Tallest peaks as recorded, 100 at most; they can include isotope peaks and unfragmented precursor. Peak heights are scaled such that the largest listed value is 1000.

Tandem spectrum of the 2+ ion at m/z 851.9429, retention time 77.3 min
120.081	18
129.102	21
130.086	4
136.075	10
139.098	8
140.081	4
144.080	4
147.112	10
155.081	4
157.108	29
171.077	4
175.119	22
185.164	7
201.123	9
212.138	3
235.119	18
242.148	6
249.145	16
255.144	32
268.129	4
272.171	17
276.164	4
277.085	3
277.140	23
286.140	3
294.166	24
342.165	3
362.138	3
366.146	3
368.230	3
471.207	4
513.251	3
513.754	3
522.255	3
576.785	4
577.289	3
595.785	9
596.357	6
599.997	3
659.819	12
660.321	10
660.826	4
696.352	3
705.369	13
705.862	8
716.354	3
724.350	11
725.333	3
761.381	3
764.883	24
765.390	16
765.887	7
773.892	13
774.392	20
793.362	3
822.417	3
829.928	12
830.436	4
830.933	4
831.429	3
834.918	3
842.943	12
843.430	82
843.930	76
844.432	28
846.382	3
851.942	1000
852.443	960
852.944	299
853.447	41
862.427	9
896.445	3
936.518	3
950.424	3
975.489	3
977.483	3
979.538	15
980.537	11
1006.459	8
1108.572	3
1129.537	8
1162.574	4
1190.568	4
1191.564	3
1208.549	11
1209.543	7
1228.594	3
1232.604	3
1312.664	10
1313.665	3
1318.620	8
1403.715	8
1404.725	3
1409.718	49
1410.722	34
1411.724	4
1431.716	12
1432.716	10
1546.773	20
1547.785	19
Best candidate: RHPGFEATFFQLPR (confidence 0.99)
Modifications: none
Formula: C80H115N23O19
Calculated mass: 1701.8740 Da
Error: -1.6 ppm
Intensity explained: 92%
Precursor neutral mass: 1701.871 Da
Ions assigned: y1 at 175.12 | y2 at 272.17 | y8 at 979.54 | y9 at 1108.57 | y11 at 1312.66 | y12 at 1409.72 | y12^2 at 705.37 | y13 at 1546.77 | y13^2 at 773.89 | b2 at 294.17 | b6 at 724.35 | b8 at 896.45 | b9^2 at 522.26 | b10 at 1190.57 | b10^2 at 595.79 | b11 at 1318.62 | b11^2 at 659.82 | b12 at 1431.72 | b12^2 at 716.35 | b13^2 at 764.88 | y1-18 at 157.11 | y2-17 at 255.14 | y3-17 at 368.23 | y12-18^2 at 696.35 | b2-17 at 277.14 | b9-18^2 at 513.25 | a10 at 1162.57 | a12 at 1403.72 | parent-18^2 at 842.94 | parent-17^2 at 843.43 | parent^2 at 851.94 | internal PG at 155.08 | internal HP at 235.12 | internal QL at 242.15 | immonium F at 120.08 | b9-18^2 iso1 at 513.75 | b11^2 iso1 at 660.32 | b11^2 iso2 at 660.83 | b13^2 iso1 at 765.39 | b13^2 iso2 at 765.89 | y13^2 iso1 at 774.39 | parent-17^2 iso1 at 843.93 | parent-17^2 iso2 at 844.43 | parent^2 iso1 at 852.44 | parent^2 iso2 at 852.94 | parent^2 iso3 at 853.45 | y8 iso1 at 980.54 | b10 iso1 at 1191.56 | y11 iso1 at 1313.67 | a12 iso1 at 1404.73 | y12 iso1 at 1410.72 | y12 iso2 at 1411.72 | b12 iso1 at 1432.72 | y13 iso1 at 1547.79

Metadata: The sample under study is from Homo sapiens. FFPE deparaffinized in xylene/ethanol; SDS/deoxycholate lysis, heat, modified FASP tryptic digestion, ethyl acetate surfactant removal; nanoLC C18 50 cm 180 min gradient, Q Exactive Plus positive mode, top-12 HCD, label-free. Experimental condition: material: colon mucosal biopsy (sigmoid colon); clinical group: healthy; treatment: snap frozen; time: 0 min before stabilization; method: label-free nanoLC-MS/MS, Q Exactive Plus, positive HCD. The proteins had been digested by trypsin. How were the ions fragmented? By HCD.